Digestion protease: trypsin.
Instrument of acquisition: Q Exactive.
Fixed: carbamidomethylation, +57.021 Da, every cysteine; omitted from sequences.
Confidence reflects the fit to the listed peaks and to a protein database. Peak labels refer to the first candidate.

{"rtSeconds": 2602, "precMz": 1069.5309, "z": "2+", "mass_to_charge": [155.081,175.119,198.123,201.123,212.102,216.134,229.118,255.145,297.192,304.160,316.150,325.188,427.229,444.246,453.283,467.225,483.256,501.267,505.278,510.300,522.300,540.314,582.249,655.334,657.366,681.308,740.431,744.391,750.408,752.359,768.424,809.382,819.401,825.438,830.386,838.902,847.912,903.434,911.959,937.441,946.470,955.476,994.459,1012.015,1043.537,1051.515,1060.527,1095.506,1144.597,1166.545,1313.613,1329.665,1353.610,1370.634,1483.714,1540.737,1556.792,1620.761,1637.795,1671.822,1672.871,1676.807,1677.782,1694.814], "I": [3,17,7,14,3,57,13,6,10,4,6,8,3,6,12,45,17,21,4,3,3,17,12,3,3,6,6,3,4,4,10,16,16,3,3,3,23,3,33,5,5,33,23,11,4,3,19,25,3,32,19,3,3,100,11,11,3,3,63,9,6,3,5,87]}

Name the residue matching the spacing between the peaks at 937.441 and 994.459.
The residue mass of glycine (G) is 57.021, which matches the gap of 57.018.

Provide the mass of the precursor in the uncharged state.
Computed: 2137.047 Da. Method: (m/z − 1.00728) × 2.

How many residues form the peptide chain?
21 residues.

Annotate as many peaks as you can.
y1 175.119, y2 304.160, y3 467.225, y4 582.249, y6 752.359, y7 809.382, y8 937.441, y9 994.459, y10 1095.506, y11 1166.545, y12 1313.613, y13 1370.634, y14 1483.714, y15 1540.737, y16 1637.795, y16++ 819.401, y17 1694.814, y17++ 847.912, y18++ 911.959, y19++ 955.476, y20++ 1012.015, b2 229.118, b3 316.150, b4 444.246, b5 501.267, b7 655.334, b8 768.424, b9 825.438, b12 1144.597, b14 1329.665, b17 1556.792, b18 1671.822, y13-NH3 1353.610, y16-NH3 1620.761, y17-H2O 1676.807, y17-NH3 1677.782, y17-H2O++ 838.902, y18-NH3++ 903.434, y19-H2O++ 946.470, b5-H2O 483.256, b8-H2O 750.408, a2 201.123, a8 740.431, prec-H2O++ 1060.527, GP internal 155.081, SK-H2O internal 198.123, GPG internal 212.102, SK internal 216.134, GPGI internal 325.188

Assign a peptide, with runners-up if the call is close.
DISKGPGIGFATGQGAVDYER
Reliability: 99%